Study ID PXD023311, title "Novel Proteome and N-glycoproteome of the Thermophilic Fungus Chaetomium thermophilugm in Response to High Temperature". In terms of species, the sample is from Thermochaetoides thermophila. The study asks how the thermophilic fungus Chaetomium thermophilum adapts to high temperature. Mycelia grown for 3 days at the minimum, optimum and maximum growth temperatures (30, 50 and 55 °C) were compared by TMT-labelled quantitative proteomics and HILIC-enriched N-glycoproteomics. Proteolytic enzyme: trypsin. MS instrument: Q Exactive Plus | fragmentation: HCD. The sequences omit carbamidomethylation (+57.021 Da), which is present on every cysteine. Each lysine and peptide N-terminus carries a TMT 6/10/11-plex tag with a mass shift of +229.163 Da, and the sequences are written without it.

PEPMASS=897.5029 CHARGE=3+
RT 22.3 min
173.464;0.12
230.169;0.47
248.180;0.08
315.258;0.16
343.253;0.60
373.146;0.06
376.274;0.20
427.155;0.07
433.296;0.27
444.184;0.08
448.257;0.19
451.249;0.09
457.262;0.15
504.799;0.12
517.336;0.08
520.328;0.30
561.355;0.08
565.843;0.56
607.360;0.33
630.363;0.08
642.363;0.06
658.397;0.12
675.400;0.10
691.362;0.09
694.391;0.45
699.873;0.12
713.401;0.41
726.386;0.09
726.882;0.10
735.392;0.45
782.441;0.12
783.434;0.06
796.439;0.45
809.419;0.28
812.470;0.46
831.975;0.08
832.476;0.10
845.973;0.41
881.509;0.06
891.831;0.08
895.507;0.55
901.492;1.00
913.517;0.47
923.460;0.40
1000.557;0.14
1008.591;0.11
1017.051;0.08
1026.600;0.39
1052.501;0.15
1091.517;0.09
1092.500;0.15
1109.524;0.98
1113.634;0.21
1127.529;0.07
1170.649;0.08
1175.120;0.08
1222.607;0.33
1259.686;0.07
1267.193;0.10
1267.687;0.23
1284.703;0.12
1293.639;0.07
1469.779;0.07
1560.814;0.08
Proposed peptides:
- IISDKN[+0.9840]EFGQVVPENGQK: 0.98
Modified residues: deamidation on N6
Molecular formula: C111[13C]12H199N26[15N]3O37
Error: -1.0 ppm
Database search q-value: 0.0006
Species: Chaetomium thermophilum
Neutral mass: 2689.487 Da
Peak annotations: 230.169 = cleaved tag, 315.258 = a1, 343.253 = b1, 376.274 = y1, 451.249 = y6²⁺, 561.355 = y3, 565.843 = b6²⁺, 630.363 = b7²⁺, 658.397 = b4, 675.400 = y4, 796.439 = b10²⁺, 845.973 = b11²⁺, 891.831 = precursor-NH3³⁺, 895.507 = b12²⁺, 901.492 = y6, 1000.557 = y7, 1017.051 = y14²⁺, 1267.687 = y10-NH3, 1284.703 = y10, 1560.814 = y12